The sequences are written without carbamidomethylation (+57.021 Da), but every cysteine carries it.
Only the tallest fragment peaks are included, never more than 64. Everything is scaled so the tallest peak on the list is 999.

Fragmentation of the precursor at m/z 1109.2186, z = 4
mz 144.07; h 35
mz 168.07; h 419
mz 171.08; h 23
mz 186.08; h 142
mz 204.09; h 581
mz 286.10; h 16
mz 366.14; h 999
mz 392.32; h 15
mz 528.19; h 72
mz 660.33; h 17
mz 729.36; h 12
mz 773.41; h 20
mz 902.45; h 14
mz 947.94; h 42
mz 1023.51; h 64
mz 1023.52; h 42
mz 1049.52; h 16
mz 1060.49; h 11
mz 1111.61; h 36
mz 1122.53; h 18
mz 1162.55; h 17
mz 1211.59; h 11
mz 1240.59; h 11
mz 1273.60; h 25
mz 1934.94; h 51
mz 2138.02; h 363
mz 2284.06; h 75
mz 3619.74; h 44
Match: TLAGEN[+2498.9039]QTAFEIEELNR
Est. probability: 90%
Could also be: none
Monoisotopic mass: 4432.8420 Da | Intensity explained: 88% | Protein match: Laminin subunit gamma-1 (LAMC1, P11047) | Stretches of unproven order: T1-A9, E13-R17
Assigned peaks:
144.07,HexNAc fragment
168.07,HexNAc-2H2O
186.08,HexNAc-H2O
204.09,HexNAc
366.14,HexHexNAc
528.19,Hex2HexNAc
660.33,y5+
773.41,y6+
902.45,y7+
1049.52,y8+
1934.94,Y0+
2138.02,Y1+
2284.06,Y1+Fuc+

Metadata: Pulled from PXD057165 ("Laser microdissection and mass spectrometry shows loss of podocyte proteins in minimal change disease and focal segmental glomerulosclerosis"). Taxonomy: Homo sapiens. Proteolysis was carried out with trypsin. MS used: Q Exactive.